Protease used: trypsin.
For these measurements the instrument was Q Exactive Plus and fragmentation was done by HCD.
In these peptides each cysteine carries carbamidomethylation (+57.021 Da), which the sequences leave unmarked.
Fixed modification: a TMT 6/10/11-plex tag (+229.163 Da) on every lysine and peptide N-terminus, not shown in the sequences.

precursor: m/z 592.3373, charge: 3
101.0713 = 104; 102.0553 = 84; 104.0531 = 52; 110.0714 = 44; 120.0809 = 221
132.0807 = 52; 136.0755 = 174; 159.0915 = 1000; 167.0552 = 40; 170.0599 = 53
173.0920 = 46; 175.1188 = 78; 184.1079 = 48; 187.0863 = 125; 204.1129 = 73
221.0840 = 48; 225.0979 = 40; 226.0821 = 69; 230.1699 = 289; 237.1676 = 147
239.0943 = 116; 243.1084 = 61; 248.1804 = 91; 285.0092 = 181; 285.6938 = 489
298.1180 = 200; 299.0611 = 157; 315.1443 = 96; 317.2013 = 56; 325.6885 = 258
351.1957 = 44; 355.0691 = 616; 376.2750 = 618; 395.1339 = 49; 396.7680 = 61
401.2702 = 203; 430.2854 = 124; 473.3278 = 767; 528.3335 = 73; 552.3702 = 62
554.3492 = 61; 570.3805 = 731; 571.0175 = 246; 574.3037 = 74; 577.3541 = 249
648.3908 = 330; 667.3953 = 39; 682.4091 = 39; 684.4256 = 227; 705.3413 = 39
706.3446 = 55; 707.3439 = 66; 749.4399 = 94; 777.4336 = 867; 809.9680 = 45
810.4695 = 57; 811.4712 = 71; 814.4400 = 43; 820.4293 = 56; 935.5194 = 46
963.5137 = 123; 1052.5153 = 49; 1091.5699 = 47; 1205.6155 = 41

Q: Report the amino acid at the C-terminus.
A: Residue: lysine (K).

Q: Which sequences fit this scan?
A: SLFAEWQNPPK - 99%

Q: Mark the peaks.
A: y1 = 376.28, y2 = 473.33, y2(2+) = 237.17, y3 = 570.38, y3(2+) = 285.69, y4 = 684.43, b1 = 317.20, b2 = 430.29, b3 = 577.35, b4 = 648.39, b5 = 777.43, b6 = 963.51, b7 = 1091.57, b8 = 1205.62, y3-18 = 552.37, y4-17 = 667.40, a5 = 749.44, a6 = 935.52, QN internal = 243.11, WQ internal = 315.14, Q immonium = 101.07, E immonium = 102.06, F immonium = 120.08, W immonium = 159.09, tag ion = 230.17

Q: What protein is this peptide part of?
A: Glycosyltransferase family 2 protein (E8L03_15695, A0ABX6NI75), residues 161 to 171; number of other genes with the same peptide: 1.

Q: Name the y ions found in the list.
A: y1, y2, y3 and y4.

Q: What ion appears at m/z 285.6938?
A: m/z 285.6938 is labelled y3(2+), which refers to the last 3 residues (PPK), charge 2+.

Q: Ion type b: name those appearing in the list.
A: b1, b2, b3, b4, b5, b6, b7 and b8.